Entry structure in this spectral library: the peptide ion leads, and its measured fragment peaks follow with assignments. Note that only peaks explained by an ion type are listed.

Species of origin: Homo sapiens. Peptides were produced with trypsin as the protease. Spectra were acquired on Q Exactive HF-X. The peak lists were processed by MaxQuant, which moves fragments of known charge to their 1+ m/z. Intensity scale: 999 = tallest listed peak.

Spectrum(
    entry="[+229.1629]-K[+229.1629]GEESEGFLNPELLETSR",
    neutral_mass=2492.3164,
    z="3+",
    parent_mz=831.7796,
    mz_values=[120.08, 175.12, 230.17, 363.20, 451.77, 492.24, 605.33, 718.41, 773.49, 847.45, 944.51, 989.57, 1090.62, 1118.61, 1175.64],
    intensity_values=[107, 121, 999, 53, 33, 36, 41, 110, 45, 42, 75, 49, 84, 134, 340],
    assignment=["immonium F", "y1", "whole tag", "y3", "b4²⁺", "y4", "y5", "y6", "b3", "y7", "y8", "b5", "a6", "b6", "b7"]
)
Certainty: 99%

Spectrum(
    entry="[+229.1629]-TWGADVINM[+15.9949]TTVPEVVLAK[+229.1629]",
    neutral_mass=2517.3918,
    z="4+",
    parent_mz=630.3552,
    mz_values=[102.06, 159.09, 230.17, 298.18, 326.17, 331.22, 376.28, 447.31, 560.40, 574.32, 659.47, 760.39, 859.45, 972.54, 984.63, 1086.58, 1233.62],
    intensity_values=[56, 66, 754, 64, 225, 60, 869, 999, 535, 57, 126, 706, 333, 313, 75, 169, 186],
    assignment=["immonium E", "immonium W", "whole tag", "internal TVP", "internal VPE", "b1", "y1", "y2", "y3", "b3", "y4", "b5", "b6", "b7", "y7", "b8", "b9"]
)
Certainty: 99%